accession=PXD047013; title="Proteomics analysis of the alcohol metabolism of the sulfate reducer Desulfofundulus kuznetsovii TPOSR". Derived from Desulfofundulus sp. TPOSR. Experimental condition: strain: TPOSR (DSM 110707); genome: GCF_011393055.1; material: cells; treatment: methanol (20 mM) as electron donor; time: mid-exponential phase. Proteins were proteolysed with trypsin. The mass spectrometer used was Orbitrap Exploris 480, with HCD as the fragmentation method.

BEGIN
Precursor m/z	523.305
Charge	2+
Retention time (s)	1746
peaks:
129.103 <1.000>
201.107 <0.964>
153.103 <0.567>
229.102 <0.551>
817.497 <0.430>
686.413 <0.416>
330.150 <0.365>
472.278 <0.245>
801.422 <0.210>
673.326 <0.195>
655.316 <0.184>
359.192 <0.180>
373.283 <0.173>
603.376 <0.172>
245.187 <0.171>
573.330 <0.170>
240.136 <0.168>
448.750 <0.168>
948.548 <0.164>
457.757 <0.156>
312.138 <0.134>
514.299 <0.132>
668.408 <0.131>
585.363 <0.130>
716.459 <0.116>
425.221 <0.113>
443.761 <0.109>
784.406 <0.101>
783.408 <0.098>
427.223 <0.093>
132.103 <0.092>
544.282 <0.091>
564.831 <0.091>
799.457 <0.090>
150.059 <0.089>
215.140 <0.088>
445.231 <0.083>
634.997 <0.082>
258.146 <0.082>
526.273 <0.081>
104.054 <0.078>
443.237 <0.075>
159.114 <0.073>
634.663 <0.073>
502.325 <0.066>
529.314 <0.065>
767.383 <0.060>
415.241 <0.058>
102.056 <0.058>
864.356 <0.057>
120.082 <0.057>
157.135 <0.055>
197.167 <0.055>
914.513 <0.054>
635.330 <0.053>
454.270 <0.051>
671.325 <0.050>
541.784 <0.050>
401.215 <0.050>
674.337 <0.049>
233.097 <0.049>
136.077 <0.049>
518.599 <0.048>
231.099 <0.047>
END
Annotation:
102.06 → E immonium
104.05 → M immonium
132.10 → y(1)
201.11 → a(2)
215.14 → internal TI
229.10 → b(2)
231.10 → internal TE
233.10 → internal MT
240.14 → internal EK-H2O
245.19 → y(2)
258.15 → internal EK
312.14 → b(3)-H2O
330.15 → b(3)
359.19 → internal TEK
373.28 → y(3)
401.22 → b(7)++
415.24 → a(4)
425.22 → b(4)-H2O
443.24 → b(4)
445.23 → internal TITE
448.75 → b(8)-H2O++
457.76 → b(8)++
472.28 → internal ITEK
502.33 → y(4)
514.30 → precursor-H2O++
526.27 → b(5)-H2O
544.28 → b(5)
585.36 → y(5)-H2O
603.38 → y(5)
655.32 → b(6)-H2O
673.33 → b(6)
716.46 → y(6)
783.41 → b(7)-H2O
801.42 → b(7)
914.51 → b(8)
948.55 → y(8)
Top candidate: PMTITEKIL
Probability correct: 0.99
Matched intensity: 58%
Backbone bonds with an ion: 8 of 8
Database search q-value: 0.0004
Measured neutral mass: 1044.595 Da
Peptide ends: one end was not made by the enzyme
Stretches of unproven order: none